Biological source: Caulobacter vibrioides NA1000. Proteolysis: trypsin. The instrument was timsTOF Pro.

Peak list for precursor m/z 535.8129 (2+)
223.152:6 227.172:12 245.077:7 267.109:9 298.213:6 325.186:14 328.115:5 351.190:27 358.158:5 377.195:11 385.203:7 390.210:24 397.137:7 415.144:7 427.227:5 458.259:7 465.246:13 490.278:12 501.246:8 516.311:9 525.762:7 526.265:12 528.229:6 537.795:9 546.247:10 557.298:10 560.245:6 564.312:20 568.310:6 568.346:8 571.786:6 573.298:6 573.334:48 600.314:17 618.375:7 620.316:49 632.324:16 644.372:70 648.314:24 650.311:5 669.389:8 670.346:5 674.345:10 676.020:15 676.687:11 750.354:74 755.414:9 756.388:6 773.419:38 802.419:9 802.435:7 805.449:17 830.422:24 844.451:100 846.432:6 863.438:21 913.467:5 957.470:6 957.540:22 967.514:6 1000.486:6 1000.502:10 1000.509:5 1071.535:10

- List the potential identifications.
  LLAEAGLVER
Confidence in the match: very strong

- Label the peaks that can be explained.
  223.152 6 none
227.172 12 b2
245.077 7 none
267.109 9 none
298.213 6 b3
325.186 14 none
328.115 5 none
351.190 27 none
358.158 5 none
377.195 11 none
385.203 7 none
390.210 24 none
397.137 7 none
415.144 7 none
427.227 5 none
458.259 7 none
465.246 13 none
490.278 12 none
501.246 8 none
516.311 9 y4
525.762 7 none
526.265 12 none
528.229 6 none
537.795 9 none
546.247 10 none
557.298 10 none
560.245 6 none
564.312 20 none
568.310 6 none
568.346 8 none
571.786 6 none
573.298 6 none
573.334 48 y5
600.314 17 none
618.375 7 none
620.316 49 none
632.324 16 none
644.372 70 y6
648.314 24 none
650.311 5 none
669.389 8 none
670.346 5 none
674.345 10 none
676.020 15 none
676.687 11 none
750.354 74 none
755.414 9 y7-18
756.388 6 y7-17
773.419 38 y7
802.419 9 none
802.435 7 none
805.449 17 none
830.422 24 none
844.451 100 y8
846.432 6 none
863.438 21 none
913.467 5 none
957.470 6 none
957.540 22 y9
967.514 6 none
1000.486 6 none
1000.502 10 none
1000.509 5 none
1071.535 10 none
Likely also present: ILDETSLKPAAHLTC[+57.0215]VGASR (4+), giving y4 390.210, y7 750.354, y8 863.438, y9 1000.502, y10 1071.535